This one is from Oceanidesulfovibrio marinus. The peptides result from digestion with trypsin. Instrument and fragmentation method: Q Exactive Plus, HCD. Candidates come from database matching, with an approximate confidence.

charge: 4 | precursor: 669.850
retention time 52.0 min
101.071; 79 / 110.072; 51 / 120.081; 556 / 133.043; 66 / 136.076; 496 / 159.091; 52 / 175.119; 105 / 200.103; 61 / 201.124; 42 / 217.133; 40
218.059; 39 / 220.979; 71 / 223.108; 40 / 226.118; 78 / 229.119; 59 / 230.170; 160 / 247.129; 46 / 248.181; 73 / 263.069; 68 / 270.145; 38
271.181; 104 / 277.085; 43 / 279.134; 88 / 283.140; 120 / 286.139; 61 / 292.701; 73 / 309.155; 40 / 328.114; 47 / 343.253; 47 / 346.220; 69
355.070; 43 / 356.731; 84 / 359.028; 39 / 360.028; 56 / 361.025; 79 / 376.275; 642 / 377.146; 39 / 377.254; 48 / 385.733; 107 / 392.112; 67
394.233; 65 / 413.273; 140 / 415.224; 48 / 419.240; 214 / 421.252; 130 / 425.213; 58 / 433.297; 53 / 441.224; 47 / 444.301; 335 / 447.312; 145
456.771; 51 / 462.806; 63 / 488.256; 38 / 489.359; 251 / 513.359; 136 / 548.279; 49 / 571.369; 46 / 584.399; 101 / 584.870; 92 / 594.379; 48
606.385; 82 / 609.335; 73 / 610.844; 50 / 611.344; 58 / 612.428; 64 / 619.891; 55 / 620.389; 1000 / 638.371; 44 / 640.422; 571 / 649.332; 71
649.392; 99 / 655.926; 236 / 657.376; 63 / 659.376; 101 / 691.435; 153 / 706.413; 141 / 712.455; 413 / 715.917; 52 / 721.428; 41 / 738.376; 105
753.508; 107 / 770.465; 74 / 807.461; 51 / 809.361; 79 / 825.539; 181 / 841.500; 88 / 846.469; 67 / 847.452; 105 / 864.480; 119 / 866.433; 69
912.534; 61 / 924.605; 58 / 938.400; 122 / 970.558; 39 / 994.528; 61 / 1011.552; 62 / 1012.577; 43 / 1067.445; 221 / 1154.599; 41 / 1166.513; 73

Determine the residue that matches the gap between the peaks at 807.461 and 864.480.
The peaks are 57.019 apart, matching glycine (G) with residue mass 57.021.

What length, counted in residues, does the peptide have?
20 residues.

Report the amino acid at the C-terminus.
Lysine [K].

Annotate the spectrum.
376.275 y1; 489.359 y2; 649.392 y3; 706.413 y4; 807.461 y5; 864.480 y6; 1011.552 y7; 444.301 b2; 640.422 b4; 753.508 b5; 1012.577 b8; 846.469 y6-H2O; 847.452 y6-NH3; 994.528 y7-NH3; 513.359 a3; 612.428 a4; 286.139 int. IGD; 392.112 int. DM[Oxidation]E; 120.081 imm. F; 133.043 imm. C(cam); 136.076 imm. Y; 230.170 tag ion

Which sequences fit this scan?
[TMT6plex]-TIPVIGDSYVDM[Oxidation]EFGTGC[Carbamidomethyl]LK[TMT6plex], high, 98%

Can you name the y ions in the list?
y1, y2, y3, y4, y5, y6 and y7.

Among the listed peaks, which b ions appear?
b2, b4, b5 and b8.

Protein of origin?
Valine--tRNA ligase (valS, A0ABX6NJ08), residues 262 to 281.